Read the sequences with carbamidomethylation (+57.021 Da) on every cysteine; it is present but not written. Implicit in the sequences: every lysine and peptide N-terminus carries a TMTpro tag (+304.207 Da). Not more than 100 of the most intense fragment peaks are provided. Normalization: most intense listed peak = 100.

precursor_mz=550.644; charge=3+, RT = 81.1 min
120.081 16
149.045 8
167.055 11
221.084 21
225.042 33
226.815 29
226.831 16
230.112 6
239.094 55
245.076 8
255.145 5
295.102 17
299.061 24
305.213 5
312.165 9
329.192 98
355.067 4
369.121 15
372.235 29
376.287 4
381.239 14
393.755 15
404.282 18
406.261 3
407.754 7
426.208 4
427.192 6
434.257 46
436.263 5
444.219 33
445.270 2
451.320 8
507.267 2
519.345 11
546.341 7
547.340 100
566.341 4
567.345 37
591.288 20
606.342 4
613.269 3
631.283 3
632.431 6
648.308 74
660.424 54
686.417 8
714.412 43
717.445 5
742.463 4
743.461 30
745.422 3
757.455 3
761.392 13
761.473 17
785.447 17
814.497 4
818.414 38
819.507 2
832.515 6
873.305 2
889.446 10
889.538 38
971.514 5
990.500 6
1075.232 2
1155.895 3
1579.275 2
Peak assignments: 329.192 y3 | 444.219 y4 | 591.288 y5 | 648.308 y6 | 761.392 y7 | 818.414 y8 | 889.446 y9 | 990.500 y10 | 434.257 b1 | 547.340 b2 | 660.424 b3 | 761.473 b4 | 832.515 b5 | 889.538 b6 | 255.145 y2-NH3 | 312.165 y3-NH3 | 426.208 y4-H2O | 427.192 y4-NH3 | 631.283 y6-NH3 | 743.461 b4-H2O | 814.497 b5-H2O | 406.261 a1 | 519.345 a2 | 632.431 a3 | 230.112 int TAG | 120.081 immonium F | 305.213 tag ion
Proposed peptide: ELLTAGLGFN(deam)GPR [firm, 99%]
Modifications: deamidation on N10 | Molecular formula: C68[13C]7H121N17[15N]2O22 | Calculated mass: 1648.9109 Da | Intensity explained: 57% | Bond coverage: 10 of 12 | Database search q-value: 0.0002 | Taxon: Bdellovibrio bacteriovorus | Precursor neutral mass: 1648.910 Da

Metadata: The enzyme used for digestion was trypsin. The peptides were measured on Orbitrap Fusion Lumos.